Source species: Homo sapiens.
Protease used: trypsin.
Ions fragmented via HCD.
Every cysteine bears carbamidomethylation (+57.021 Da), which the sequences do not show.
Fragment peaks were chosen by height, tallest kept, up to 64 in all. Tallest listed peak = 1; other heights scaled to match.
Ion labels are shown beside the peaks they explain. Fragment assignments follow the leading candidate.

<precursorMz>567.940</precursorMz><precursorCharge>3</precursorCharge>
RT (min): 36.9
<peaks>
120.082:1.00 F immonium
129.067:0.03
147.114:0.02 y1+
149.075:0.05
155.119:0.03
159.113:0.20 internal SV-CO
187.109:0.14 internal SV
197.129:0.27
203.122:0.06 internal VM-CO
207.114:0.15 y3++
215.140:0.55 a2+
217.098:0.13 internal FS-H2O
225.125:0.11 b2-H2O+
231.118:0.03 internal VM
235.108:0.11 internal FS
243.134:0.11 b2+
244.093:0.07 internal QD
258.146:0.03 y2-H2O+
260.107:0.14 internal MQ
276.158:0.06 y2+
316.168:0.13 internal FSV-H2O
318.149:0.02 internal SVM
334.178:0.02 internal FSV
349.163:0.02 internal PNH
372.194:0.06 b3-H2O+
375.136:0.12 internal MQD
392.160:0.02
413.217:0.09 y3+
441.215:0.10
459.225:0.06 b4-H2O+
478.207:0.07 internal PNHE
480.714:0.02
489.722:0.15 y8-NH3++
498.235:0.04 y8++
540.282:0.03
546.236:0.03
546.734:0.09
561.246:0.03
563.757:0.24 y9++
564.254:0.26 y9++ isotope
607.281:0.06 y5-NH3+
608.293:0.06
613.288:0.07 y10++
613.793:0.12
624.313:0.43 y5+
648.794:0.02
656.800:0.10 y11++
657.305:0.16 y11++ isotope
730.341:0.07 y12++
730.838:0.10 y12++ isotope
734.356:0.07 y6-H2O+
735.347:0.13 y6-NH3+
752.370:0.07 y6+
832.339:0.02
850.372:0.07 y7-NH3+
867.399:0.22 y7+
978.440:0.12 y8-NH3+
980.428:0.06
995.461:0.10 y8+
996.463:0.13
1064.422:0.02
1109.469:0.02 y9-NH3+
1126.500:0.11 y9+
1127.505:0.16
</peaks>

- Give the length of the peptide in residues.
  A total of 14 residues.

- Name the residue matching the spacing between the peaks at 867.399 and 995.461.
  The peaks are 128.062 apart, matching glutamine (Q) with residue mass 128.059.

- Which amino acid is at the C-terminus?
  Lysine, i.e. K.

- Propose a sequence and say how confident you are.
  ELFSVMQDQPNHEK (0.99)

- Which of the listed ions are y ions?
  y1, y2, y3, y5, y6, y7, y8, y9, y10, y11 and y12.